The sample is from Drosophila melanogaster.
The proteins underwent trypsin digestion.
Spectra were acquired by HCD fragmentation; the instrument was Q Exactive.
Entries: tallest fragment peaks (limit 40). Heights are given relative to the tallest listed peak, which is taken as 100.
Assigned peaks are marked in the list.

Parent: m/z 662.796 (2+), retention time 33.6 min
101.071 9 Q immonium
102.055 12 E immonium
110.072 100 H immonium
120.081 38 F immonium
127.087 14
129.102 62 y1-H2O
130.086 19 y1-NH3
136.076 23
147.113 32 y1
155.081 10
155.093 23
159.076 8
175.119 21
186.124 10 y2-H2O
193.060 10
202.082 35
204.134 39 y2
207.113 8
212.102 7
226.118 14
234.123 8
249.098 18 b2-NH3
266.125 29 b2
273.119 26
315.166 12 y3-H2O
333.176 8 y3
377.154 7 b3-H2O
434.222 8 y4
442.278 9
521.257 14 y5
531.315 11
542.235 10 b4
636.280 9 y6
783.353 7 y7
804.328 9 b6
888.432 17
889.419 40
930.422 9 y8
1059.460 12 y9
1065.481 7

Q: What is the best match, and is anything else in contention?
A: {"HQEFFDSTEGK": "very high, 99%"}